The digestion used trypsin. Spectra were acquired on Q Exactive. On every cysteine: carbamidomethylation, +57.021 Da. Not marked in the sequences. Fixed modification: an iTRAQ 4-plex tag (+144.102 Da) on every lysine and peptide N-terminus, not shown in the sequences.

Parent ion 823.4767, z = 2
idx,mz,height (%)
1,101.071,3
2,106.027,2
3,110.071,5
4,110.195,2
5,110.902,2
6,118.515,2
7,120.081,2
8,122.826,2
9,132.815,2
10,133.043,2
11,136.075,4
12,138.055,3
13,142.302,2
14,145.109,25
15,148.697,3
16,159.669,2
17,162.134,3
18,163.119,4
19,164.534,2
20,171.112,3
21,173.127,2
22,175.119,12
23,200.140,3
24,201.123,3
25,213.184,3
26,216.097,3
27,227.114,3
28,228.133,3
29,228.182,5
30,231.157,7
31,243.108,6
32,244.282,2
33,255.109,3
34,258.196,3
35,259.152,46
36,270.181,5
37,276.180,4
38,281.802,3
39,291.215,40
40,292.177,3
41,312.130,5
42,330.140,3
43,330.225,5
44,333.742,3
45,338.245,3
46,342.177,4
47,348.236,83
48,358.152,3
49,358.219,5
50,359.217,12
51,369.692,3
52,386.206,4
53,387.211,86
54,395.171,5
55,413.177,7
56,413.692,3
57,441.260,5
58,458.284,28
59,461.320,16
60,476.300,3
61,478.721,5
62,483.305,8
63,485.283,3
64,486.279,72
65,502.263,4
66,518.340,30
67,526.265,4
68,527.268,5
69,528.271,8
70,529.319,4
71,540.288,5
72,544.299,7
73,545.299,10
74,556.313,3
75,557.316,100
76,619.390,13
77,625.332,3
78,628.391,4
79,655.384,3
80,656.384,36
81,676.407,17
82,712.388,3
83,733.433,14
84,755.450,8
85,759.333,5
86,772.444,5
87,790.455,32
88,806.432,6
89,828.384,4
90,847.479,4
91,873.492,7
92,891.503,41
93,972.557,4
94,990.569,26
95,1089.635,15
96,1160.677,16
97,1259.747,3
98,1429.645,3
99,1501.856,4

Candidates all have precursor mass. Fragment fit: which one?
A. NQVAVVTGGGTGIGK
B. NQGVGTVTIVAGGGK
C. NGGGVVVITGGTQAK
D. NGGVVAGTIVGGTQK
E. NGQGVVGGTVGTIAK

Final answer: A, NQVAVVTGGGTGIGK.

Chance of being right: 99%
Assigned peaks: Imm-Q (101.071), intact tag (145.109), int VA (171.112), int VT-CO (173.127), int QV-CO (200.140), int VT (201.123), int TGG (216.097), int QV (228.133), a1 (231.157), b1 (259.152), int VAV (270.181), y1 (291.215), y2-H2O (330.225), y2 (348.236), a2 (359.217), b2 (387.211), a3 (458.284), y3 (461.320), b3 (486.279), y4 (518.340), a4 (529.319), b4-NH3 (540.288), b4 (557.316), y5 (619.390), a5 (628.391), b5 (656.384), y6 (676.407), y7 (733.433), b6 (755.450), y8-H2O (772.444), y8 (790.455), y9-H2O (873.492), y9 (891.503), y10-H2O (972.557), y10 (990.569), y11 (1089.635), y12 (1160.677), y13 (1259.747)